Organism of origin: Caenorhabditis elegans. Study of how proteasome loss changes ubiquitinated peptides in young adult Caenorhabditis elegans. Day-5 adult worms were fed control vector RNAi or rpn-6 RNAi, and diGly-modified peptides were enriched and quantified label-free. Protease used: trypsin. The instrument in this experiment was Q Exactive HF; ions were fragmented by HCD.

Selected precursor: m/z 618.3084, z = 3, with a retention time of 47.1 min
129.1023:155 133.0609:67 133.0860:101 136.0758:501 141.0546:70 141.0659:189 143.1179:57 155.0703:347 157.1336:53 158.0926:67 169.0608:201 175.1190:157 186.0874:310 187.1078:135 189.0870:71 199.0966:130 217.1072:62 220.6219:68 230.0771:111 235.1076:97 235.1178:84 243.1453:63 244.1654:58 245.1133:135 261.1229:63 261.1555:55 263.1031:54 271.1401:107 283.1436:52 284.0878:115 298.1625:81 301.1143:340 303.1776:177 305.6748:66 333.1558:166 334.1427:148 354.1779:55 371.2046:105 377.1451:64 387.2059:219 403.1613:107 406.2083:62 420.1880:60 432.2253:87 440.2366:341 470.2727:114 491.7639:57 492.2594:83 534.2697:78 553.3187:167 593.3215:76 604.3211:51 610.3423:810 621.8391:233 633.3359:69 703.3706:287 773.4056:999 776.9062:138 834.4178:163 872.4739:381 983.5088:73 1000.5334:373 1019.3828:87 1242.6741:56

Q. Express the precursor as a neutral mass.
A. The value is 1851.903 Da, the product of (m/z − 1.00728) and 3.

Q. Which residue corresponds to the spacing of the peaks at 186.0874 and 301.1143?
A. Observed difference: 115.0269. Matching residue: aspartate (D). Residue mass: 115.0269.

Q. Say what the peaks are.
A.
- y1 +R, 175.1190
- y2 +Q, 303.1776
- y3 +H, 440.2366
- y3++, 220.6219
- y4 +L, 553.3187
- y5 +G, 610.3423
- y5++, 305.6748
- y6 +Y, 773.4056
- y6++, 387.2059
- y7 +V, 872.4739
- y8 +Q, 1000.5334
- y9 +K(+114.04), 1242.6741
- y9++, 621.8391
- y10++ +Y, 703.3706
- y11++ +F, 776.9062
- y12++ +D, 834.4178
- b2 +AN, 186.0874
- b3 +D, 301.1143
- y5-NH3, 593.3215
- y8-NH3, 983.5088
- y8-NH3++, 492.2594
- b2-NH3, 169.0608
- b3-NH3, 284.0878
- a2, 158.0926
- int ND, 230.0771
- int DF-CO, 235.1076
- int DF, 263.1031
- int K(+114.04)Q, 371.2046
- int NDF, 377.1451
- int YK(+114.04), 406.2083
- int K(+114.04)QV, 470.2727
- int YK(+114.04)Q, 534.2697
- int YK(+114.04)QV, 633.3359
- Y immonium, 136.0758

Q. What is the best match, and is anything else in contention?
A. ANDFYK(+114.04)QVYGLHQR (0.99)

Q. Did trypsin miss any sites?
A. Count: 0.

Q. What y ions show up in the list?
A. y1, y2, y3, y4, y5, y6, y7, y8, y9, y10, y11 and y12.

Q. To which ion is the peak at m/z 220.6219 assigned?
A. The peak at m/z 220.6219 is assigned to y3++, which represents the last 3 residues (HQR), charge 2+.